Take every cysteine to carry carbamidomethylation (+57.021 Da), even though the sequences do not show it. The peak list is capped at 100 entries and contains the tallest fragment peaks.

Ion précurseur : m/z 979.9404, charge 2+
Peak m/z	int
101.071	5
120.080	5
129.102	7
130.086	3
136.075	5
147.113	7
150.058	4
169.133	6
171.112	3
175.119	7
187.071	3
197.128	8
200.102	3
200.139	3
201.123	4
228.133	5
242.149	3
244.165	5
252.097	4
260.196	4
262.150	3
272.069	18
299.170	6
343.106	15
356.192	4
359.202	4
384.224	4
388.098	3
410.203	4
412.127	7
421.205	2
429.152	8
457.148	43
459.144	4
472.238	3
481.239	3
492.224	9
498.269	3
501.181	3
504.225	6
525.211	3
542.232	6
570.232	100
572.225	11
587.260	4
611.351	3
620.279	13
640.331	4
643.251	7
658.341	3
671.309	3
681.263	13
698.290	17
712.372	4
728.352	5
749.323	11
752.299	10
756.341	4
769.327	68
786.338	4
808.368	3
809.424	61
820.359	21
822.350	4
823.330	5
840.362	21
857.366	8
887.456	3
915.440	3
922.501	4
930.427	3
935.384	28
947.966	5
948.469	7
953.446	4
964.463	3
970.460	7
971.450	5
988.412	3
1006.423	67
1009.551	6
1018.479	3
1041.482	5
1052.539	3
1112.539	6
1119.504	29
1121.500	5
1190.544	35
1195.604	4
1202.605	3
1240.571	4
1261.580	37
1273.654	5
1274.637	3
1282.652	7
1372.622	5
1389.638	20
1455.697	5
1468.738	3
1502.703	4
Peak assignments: {"101.071": "Q immonium", "150.058": "y1", "187.071": "internal-AD", "200.102": "internal-QA", "200.139": "internal-NL-CO", "228.133": "internal-NL", "242.149": "internal-LQ", "272.069": "b2", "299.170": "internal-ANL", "343.106": "b3", "356.192": "internal-NLQ", "384.224": "internal-LQAA", "429.152": "a4", "457.148": "b4", "492.224": "y4", "570.232": "b5", "587.260": "y11-NH3++", "620.279": "y5", "681.263": "b6-NH3", "698.290": "b6", "749.323": "y6", "752.299": "b7-NH3", "769.327": "b7", "820.359": "y7", "822.350": "b8-H2O", "823.330": "b8-NH3", "840.362": "b8", "935.384": "y8", "953.446": "b9", "988.412": "y9-H2O", "1006.423": "y9", "1119.504": "y10", "1121.500": "b11-H2O", "1190.544": "y11", "1261.580": "y12", "1372.622": "y13-NH3", "1389.638": "y13"}
Best hit: (pyro)-QCANLQAAIADAEQRGEM - 99%
Elemental formula: C78H127N25O30S2 | Calculated mass: 1957.8622 Da | Precursor mass error: +2.1 ppm | Neutral mass: 1957.866 Da

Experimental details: The sample was prepared from Homo sapiens. Sample conditions: material: primary fallopian tube epithelial cells. Fragmentation was done with HCD.